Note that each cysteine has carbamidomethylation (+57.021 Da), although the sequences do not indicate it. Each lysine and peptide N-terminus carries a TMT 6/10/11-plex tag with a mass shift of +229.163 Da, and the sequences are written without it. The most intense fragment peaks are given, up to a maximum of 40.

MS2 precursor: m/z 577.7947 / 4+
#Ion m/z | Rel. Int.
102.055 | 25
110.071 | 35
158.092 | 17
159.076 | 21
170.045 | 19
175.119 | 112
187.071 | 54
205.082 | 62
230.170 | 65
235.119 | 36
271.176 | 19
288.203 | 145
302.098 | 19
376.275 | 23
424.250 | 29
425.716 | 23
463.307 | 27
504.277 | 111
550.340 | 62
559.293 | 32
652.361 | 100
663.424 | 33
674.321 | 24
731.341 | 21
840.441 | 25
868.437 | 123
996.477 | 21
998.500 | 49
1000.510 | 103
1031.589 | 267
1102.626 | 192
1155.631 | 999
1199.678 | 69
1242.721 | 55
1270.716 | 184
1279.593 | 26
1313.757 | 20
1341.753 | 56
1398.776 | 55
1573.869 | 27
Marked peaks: y1 (376.28), y2 (463.31), y3 (550.34), y4 (663.42), b3 (559.29), b4 (674.32), b5 (731.34), imm(H) (110.07), whole tag (230.17)
Putative peptide: DVDDGSGSPHSPHQLSSK
Probability: 90%
Modified residues: only the fixed ones
Calculated mass: 2307.1497 Da
Error: -0.0 ppm
Bonds covered: 7 of 17
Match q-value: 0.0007
Source protein: Serine/threonine-protein kinase WNK1 (WNK1, Q9H4A3)
Position in protein: 2022-2039
Stretches of unproven order: D1-D3, S6-Q14

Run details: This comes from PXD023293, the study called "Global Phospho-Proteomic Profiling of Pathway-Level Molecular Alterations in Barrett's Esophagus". The analysed material came from Homo sapiens. Recorded for this sample: material: esophageal biopsy; multiplexed: Barrett's esophagus, paired adjacent normal and non-Barrett's control biopsies. The protein sample was treated with trypsin for digestion. Acquisition instrument: Q Exactive HF-X. The peak lists were processed by MaxQuant, which moves fragments of known charge to their 1+ m/z.